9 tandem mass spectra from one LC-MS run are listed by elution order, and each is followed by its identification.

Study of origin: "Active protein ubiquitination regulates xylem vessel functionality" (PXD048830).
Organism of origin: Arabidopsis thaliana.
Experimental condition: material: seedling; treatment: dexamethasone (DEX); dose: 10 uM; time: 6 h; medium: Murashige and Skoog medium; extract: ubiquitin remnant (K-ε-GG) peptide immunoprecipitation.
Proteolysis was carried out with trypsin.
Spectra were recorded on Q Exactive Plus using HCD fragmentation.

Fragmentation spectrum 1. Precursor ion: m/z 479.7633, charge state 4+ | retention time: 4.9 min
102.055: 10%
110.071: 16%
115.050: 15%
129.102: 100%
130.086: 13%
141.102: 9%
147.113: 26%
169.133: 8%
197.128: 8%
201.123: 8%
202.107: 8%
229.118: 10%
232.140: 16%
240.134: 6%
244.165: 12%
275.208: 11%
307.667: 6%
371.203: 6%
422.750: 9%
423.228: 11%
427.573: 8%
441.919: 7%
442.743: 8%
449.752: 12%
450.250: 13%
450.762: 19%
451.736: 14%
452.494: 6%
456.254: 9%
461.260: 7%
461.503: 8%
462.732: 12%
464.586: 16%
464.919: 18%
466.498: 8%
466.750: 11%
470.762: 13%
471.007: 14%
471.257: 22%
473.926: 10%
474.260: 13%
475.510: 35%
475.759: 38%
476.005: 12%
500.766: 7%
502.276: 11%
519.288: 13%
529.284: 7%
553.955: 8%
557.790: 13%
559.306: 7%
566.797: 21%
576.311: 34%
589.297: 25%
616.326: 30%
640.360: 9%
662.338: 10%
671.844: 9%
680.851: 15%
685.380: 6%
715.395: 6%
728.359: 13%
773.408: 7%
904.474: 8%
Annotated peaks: 147.113 (y1 +K); 275.208 (y2 +K); 662.338 (y5 +EEE); 904.474 (y6 +K[+114.0429]); 502.276 (y7++ +V); 566.797 (y8++ +E); 616.326 (y9++ +V); 680.851 (y10++ +E); 553.955 (y13+++ +PTT); 129.102 (b2++ +KK); 685.380 (b6); 130.086 (y1-NH3); 557.790 (y8-H2O++); 671.844 (y10-H2O++); 475.510 (precursor-NH3++++); 471.257 (int. EVK[+114.0429]); 102.055 (imm. E); 475.759 (precursor-NH3++++ iso1); 476.005 (precursor-NH3++++ iso2)
Candidate: KKPTTEVEVK[+114.0429]EEEKK (98%)
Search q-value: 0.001
Source protein: Dehydrin ERD14 (ERD14, P42763)

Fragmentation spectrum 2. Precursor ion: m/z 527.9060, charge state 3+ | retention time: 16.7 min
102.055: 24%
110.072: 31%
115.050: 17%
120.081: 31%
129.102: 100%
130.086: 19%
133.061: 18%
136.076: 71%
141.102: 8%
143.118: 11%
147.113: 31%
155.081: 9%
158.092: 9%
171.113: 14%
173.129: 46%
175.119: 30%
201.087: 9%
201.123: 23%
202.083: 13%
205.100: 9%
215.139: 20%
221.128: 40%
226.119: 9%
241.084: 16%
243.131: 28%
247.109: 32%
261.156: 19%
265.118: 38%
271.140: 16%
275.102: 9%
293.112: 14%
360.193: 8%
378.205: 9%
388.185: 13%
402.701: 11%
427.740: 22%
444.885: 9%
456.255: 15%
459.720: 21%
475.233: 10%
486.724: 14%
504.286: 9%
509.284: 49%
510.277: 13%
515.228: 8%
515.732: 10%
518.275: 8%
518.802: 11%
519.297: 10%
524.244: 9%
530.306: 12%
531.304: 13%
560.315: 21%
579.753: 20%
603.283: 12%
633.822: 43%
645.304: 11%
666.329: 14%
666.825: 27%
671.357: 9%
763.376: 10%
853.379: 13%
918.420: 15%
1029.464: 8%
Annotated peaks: 133.061 (y1 +N); 261.156 (y2 +K); 560.315 (y4 +GK[+114.0429]); 402.701 (y6++ +DE); 918.420 (y8 +GG); 459.720 (y8++); 524.244 (y9++ +E); 645.304 (y11++ +LE); 293.112 (b2 +EY); 115.050 (y1-H2O); 671.357 (y5-H2O); 1029.464 (y9-H2O); 515.228 (y9-H2O++); 515.732 (y9-NH3++); 579.753 (y10-H2O++); 275.102 (b2-H2O); 388.185 (b3-H2O); 102.055 (a1); 265.118 (a2); 378.205 (a3); 136.076 (imm. Y)
Candidate: EYLEEGGDEGK[+114.0429]KN (90%); alternatively EYLEEGGDEGKK[+114.0429]N (5%)
The fragments leave the site open.
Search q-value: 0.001

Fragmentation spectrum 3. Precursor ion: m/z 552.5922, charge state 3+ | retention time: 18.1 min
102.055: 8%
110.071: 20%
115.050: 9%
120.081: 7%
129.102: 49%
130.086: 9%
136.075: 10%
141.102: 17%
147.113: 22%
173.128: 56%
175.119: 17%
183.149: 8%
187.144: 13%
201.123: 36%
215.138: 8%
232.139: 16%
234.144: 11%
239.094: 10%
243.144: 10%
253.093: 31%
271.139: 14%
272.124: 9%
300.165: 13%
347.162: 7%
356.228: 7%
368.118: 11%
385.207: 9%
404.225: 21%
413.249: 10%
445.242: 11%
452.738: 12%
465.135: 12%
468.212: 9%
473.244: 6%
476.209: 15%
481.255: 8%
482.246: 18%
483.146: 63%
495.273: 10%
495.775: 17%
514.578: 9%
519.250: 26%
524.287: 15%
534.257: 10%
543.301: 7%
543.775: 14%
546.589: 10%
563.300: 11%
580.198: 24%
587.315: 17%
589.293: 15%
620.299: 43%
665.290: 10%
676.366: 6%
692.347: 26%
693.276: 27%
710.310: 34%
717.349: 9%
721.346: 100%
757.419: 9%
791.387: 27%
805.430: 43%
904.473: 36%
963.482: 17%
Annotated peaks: 175.119 (y1 +R); 404.225 (y3 +QT); 519.250 (y4 +D); 620.299 (y5 +T); 721.346 (y6 +T); 963.482 (y7 +K[+114.0429]); 482.246 (y7++); 587.315 (y9++ +PL); 253.093 (b2 +DH); 368.118 (b3 +D); 483.146 (b4 +D); 580.198 (b5 +P); 693.276 (b6 +L); 468.212 (b7++ +K[+114.0429]); 473.244 (y7-H2O++); 465.135 (b4-H2O); 665.290 (a6); 546.589 (precursor-H2O+++); 445.242 (int. K[+114.0429]TT); 110.071 (imm. H)
Candidate: DHDDPLK[+114.0429]TTDQTR (99%)
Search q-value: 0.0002
Source protein: Sm-like protein LSM7 (LSM7, Q9SI54)

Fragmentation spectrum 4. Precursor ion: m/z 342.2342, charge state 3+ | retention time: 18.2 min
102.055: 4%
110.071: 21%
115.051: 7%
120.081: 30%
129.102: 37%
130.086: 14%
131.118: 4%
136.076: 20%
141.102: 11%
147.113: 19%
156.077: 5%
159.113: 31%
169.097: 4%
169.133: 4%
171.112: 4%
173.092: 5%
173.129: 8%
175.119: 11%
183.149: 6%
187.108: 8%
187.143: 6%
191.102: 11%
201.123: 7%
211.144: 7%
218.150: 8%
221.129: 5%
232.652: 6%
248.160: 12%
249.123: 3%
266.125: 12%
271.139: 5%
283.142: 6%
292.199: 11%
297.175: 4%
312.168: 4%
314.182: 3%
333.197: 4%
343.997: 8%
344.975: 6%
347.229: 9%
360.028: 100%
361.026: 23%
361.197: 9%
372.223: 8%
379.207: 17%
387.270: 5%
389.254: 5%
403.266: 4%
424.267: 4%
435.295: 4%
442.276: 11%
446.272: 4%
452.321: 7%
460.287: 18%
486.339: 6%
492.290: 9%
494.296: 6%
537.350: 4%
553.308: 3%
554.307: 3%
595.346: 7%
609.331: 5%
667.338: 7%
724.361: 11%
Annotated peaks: 147.113 (y1 +K); 218.150 (y2 +A); 460.287 (y3 +K[+114.0429]); 452.321 (b4); 129.102 (y1-H2O); 130.086 (y1-NH3); 201.123 (y2-NH3); 442.276 (y3-H2O); 435.295 (b4-NH3)
Candidate: KLPLIK[+114.0429]AK (90%)
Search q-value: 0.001

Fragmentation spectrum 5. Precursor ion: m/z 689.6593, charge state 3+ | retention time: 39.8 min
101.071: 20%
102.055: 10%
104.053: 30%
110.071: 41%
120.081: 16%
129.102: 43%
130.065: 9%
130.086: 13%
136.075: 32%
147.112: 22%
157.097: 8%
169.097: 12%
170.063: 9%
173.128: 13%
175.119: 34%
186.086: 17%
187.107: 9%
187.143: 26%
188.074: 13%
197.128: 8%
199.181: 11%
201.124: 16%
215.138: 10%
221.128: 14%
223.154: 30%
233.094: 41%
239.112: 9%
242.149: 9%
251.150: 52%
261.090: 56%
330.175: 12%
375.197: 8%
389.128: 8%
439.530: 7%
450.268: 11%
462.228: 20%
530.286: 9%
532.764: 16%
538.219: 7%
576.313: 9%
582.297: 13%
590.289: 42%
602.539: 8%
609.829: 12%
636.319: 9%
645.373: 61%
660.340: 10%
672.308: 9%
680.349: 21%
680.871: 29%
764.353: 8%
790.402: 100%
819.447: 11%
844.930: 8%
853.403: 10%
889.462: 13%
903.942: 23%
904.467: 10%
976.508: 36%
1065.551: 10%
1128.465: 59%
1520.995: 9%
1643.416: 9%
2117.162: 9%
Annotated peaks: 175.119 (y1 +R); 375.197 (y3 +AE); 462.228 (y4 +S); 590.289 (y5 +Q); 790.402 (y7 +TV); 889.462 (y8 +V); 976.508 (y9 +S); 609.829 (y10++ +K[+114.0429]); 660.340 (y11++ +T); 903.942 (y16++); 261.090 (b2 +ME); 233.094 (a2); 389.128 (int. TGDD); 101.071 (imm. Q); 102.055 (imm. E); 104.053 (imm. M)
Candidate: METGDDVTK[+114.0429]SVTVQSAER (99%)
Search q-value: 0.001

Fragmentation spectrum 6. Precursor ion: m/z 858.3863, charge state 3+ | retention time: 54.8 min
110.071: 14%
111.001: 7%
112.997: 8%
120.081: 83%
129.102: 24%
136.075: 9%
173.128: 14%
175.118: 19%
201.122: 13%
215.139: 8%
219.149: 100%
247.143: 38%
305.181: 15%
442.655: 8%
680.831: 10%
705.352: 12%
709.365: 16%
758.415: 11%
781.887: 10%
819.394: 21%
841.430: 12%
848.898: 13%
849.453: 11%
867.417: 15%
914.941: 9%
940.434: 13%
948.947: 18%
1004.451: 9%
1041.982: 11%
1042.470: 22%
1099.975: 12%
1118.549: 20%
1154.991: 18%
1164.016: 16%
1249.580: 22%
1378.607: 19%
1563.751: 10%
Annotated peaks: 305.181 (y3 +GTK); 705.352 (y7); 819.394 (y8 +N); 1118.549 (y10 +GK[+114.0429]); 1249.580 (y11 +M); 781.887 (y14++ +ALE); 867.417 (y16++ +GN); 948.947 (y17++ +Y); 1041.982 (y19++ +GE); 1164.016 (y21++ +ED); 247.143 (b2 +FV); 129.102 (y1-H2O); 940.434 (y17-NH3++); 1004.451 (y18-H2O++); 1154.991 (b21-NH3++); 219.149 (a2); 120.081 (imm. F); 136.075 (imm. Y)
Candidate: FVEDGEYGNALEMGK[+114.0429]NSNQAGTK (90%)
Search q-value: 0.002
Source protein: Sugar transport protein 1 (STP1, P23586)

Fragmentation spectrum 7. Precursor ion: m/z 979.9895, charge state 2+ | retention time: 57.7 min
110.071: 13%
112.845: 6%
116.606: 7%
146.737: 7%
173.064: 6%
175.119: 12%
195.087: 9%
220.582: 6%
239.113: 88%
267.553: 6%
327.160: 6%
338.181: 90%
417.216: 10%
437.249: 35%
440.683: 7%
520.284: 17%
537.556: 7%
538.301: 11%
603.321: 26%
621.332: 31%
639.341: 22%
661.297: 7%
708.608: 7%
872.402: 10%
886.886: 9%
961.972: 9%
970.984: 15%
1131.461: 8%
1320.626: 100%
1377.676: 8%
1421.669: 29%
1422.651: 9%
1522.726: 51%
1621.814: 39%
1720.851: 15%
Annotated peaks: 175.119 (y1 +R); 1320.626 (y14); 1421.669 (y15 +T); 1522.726 (y16 +T); 1621.814 (y17 +V); 1720.851 (y18 +V); 239.113 (b2 +TH); 338.181 (b3 +V); 437.249 (b4 +V); 538.301 (b5 +T); 639.341 (b6 +T); 520.284 (b5-H2O); 621.332 (b6-H2O); 970.984 (precursor-H2O++); 110.071 (imm. H)
Candidate: THVVTTPGSGFGPGGEGFVR (90%)
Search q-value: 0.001
Source protein: LL-diaminopimelate aminotransferase, chloroplastic (DAP, Q93ZN9)

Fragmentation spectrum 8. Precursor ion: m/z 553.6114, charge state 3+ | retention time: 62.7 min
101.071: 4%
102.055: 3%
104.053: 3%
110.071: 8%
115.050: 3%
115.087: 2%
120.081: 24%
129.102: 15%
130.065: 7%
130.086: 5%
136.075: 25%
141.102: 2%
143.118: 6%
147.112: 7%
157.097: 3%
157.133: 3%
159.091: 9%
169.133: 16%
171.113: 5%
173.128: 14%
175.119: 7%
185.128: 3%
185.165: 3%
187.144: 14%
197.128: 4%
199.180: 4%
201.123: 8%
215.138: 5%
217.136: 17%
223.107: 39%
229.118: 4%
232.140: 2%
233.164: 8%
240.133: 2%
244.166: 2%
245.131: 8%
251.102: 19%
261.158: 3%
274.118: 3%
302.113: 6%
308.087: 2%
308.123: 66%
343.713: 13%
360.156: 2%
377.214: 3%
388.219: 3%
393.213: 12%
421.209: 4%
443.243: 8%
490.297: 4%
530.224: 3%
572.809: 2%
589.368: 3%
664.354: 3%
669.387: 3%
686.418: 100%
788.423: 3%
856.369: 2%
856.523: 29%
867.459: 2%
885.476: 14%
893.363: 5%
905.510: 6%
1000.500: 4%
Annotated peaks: 147.112 (y1 +K); 244.166 (y2 +P); 388.219 (y4 +SG); 788.423 (y7 +TGK[+114.0429]); 885.476 (y8 +P); 443.243 (y8++); 1000.500 (y9 +D); 245.131 (b2 +IM); 129.102 (y1-H2O); 130.086 (y1-NH3); 867.459 (y8-H2O); 217.136 (a2); 104.053 (imm. M); 159.091 (imm. W)
Candidate: IMLDWDPTGK[+114.0429]SGPK (90%)
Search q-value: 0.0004
Source protein: Small ribosomal subunit protein uS3z (RPS3A, Q9SIP7)
Probably co-isolated: SYGLPVITTR [z=2] - 175.119 (y1); 251.102 (b2); 308.123 (b3); 377.214 (y3); 421.209 (b4); 490.297 (y4); 589.368 (y5); 686.418 (y6); 856.523 (y8)

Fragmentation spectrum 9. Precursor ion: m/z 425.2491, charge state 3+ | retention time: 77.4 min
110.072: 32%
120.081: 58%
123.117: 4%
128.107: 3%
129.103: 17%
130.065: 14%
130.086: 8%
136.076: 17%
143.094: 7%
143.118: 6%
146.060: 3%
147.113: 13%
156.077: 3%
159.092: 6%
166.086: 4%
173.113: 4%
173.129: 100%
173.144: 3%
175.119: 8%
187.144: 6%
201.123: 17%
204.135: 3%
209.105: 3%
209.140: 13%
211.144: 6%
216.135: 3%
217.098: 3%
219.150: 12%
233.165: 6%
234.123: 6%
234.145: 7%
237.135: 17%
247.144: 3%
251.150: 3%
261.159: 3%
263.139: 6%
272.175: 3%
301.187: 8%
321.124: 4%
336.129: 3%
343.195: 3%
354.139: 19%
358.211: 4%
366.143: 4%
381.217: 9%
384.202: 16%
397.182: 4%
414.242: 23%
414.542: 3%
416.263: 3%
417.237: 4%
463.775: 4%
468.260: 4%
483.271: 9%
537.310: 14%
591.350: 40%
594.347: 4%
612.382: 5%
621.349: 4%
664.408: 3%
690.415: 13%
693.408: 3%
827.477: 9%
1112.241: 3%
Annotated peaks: 147.113 (y1 +K); 234.145 (y2 +S); 381.217 (y3 +F); 591.350 (y5 +PL); 690.415 (y6 +V); 827.477 (y7 +H); 414.242 (y7++); 463.775 (y8++ +V); 537.310 (y9++ +F); 201.123 (b2 +SL); 129.103 (y1-H2O); 130.086 (y1-NH3); 216.135 (y2-H2O); 173.129 (a2); 209.140 (int. VH-CO); 211.144 (int. PL); 219.150 (int. FV-CO); 233.165 (int. LF-CO); 237.135 (int. VH); 247.144 (int. FV); 261.159 (int. LF); 358.211 (int. PLF); 384.202 (int. FVH); 483.271 (int. FVHV); 110.072 (imm. H); 120.081 (imm. F)
Candidate: SLFVHVPLFSK (99%)
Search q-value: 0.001